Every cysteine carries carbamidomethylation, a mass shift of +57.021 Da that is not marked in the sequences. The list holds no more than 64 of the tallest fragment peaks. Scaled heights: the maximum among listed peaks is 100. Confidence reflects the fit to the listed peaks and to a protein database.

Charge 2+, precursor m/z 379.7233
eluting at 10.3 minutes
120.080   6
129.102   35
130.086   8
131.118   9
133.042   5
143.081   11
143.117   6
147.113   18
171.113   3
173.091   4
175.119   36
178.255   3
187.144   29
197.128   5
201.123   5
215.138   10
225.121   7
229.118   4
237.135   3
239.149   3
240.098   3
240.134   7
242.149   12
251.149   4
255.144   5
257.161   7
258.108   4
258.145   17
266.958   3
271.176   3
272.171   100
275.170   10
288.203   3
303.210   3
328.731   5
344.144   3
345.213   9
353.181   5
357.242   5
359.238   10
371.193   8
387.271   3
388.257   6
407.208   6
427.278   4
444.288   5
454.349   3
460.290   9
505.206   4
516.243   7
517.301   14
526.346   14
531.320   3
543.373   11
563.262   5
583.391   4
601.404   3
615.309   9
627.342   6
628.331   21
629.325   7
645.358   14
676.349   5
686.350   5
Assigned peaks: 147.113 [y1] | 275.170 [y2] | 388.257 [y3] | 517.301 [y4] | 171.113 [b2] | 242.149 [b3] | 371.193 [b4] | 129.102 [y1-H2O] | 130.086 [y1-NH3] | 257.161 [y2-H2O] | 258.145 [y2-NH3] | 353.181 [b4-H2O] | 143.117 [a2]
Peptide: VAAELQK
ID confidence: 90%
PTMs: none; Error: -1.8 ppm; Share of listed intensity explained: 25%; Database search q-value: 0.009; Protein match: Pseudouridylate synthase TRUB2, mitochondrial (Trub2, Q91WG3); Location: 290-296; Protein's organism: Mus musculus

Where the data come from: This one is from Mus musculus. Sample details: material: liver; time: adult; extract: 80S ribosome (monosome) proteins. Protease for the digest: trypsin. Acquired on Orbitrap Fusion Lumos with HCD.